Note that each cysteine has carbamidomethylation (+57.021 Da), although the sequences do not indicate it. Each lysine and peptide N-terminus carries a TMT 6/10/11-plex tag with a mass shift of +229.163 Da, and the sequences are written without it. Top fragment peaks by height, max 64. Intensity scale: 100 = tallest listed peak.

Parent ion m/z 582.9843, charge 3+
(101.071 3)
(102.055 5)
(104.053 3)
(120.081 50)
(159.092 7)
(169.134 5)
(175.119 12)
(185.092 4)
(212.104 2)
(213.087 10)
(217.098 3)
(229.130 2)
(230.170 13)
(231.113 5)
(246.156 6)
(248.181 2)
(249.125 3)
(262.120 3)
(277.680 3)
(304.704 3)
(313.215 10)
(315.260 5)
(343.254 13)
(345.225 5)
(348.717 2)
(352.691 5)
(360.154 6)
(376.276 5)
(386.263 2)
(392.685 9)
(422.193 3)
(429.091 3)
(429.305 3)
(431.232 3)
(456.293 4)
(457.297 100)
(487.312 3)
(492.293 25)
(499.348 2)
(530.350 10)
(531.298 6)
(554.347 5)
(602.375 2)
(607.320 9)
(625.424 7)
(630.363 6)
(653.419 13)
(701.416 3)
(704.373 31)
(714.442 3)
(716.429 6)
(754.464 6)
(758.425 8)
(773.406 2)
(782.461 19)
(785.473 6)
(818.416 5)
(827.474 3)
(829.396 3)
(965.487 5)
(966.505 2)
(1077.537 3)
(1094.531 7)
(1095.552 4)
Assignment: INPVEFNPDFVAR (0.99)
Modified residues: only the fixed ones; Precursor mass error: +0.4 ppm; Bond coverage: 12 of 12
Marked peaks:
(101.071 3) unknown
(102.055 5) E immonium
(104.053 3) unknown
(120.081 50) F immonium
(159.092 7) unknown
(169.134 5) unknown
(175.119 12) y1+
(185.092 4) PD-CO internal
(212.104 2) NP internal
(213.087 10) PD internal
(217.098 3) unknown
(229.130 2) y2-NH3+
(230.170 13) intact tag
(231.113 5) unknown
(246.156 6) y2+
(248.181 2) unknown
(249.125 3) unknown
(262.120 3) FN internal
(277.680 3) unknown
(304.704 3) unknown
(313.215 10) unknown
(315.260 5) a1+
(343.254 13) b1+
(345.225 5) y3+
(348.717 2) unknown
(352.691 5) y6++
(360.154 6) PDF internal
(376.276 5) unknown
(386.263 2) unknown
(392.685 9) unknown
(422.193 3) unknown
(429.091 3) unknown
(429.305 3) a2+
(431.232 3) unknown
(456.293 4) unknown
(457.297 100) b2+
(487.312 3) unknown
(492.293 25) y4+
(499.348 2) unknown
(530.350 10) unknown
(531.298 6) unknown
(554.347 5) b3+
(602.375 2) unknown
(607.320 9) y5+
(625.424 7) a4+
(630.363 6) unknown
(653.419 13) b4+
(701.416 3) unknown
(704.373 31) y6+
(714.442 3) unknown
(716.429 6) unknown
(754.464 6) a5+
(758.425 8) unknown
(773.406 2) unknown
(782.461 19) b5+
(785.473 6) unknown
(818.416 5) y7+
(827.474 3) unknown
(829.396 3) unknown
(965.487 5) y8+
(966.505 2) unknown
(1077.537 3) unknown
(1094.531 7) y9+
(1095.552 4) unknown

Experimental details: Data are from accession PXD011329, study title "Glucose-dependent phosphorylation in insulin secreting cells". Species of origin: Rattus norvegicus. The study asks how glucose stimulation changes protein phosphorylation and kinase activity over time in insulin-secreting rat beta-cells. INS-1E cells were exposed to high glucose (16.7 mM) or kept at low glucose (2.5 mM) for 5, 30 and 60 min. Samples were TMT10plex-multiplexed, so each run holds several conditions, and both phospho-enriched and non-enriched fractions were analysed. Conditions of this sample: strain: INS-1E; material: cell lysate; medium: Krebs-Ringer bicarbonate HEPES buffer; multiplexed conditions: high glucose 16.7 mM and low glucose 2.5 mM at 5, 30 and 60 min. Protease: trypsin. The peptides were measured on LTQ Orbitrap Elite.